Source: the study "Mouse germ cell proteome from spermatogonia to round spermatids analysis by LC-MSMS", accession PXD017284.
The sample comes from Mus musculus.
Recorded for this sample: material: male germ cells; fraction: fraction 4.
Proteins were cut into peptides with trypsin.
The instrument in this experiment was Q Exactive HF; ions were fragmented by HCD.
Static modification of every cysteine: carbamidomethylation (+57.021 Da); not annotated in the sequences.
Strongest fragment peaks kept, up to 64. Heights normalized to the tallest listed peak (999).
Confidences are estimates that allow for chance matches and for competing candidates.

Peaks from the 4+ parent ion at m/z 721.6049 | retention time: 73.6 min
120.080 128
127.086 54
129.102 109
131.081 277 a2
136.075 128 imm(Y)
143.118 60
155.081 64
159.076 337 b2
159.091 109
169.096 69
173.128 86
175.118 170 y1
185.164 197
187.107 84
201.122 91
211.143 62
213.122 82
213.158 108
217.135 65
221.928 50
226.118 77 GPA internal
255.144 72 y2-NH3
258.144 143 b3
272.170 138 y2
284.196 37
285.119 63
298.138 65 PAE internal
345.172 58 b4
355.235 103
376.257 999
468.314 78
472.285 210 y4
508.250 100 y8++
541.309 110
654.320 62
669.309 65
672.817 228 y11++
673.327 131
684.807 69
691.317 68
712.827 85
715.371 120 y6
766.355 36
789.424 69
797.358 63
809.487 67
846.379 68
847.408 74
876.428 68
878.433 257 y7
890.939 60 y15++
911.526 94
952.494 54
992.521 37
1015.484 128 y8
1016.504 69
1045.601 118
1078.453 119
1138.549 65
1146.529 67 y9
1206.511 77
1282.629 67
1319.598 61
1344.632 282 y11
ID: SAVSGPAEYLQHSIVPTMHYQDSLPR, probable
Precursor mass error: -4.0 ppm; Backbone bonds with an ion: 12 of 25; Source protein: Carnitine O-palmitoyltransferase 2, mitochondrial (Cpt2, P52825); Taxon: Mus musculus; Order taken from the database: S1-A2, G5-Q11, H12-V15, P16-T17, Q21-D22, S23-L24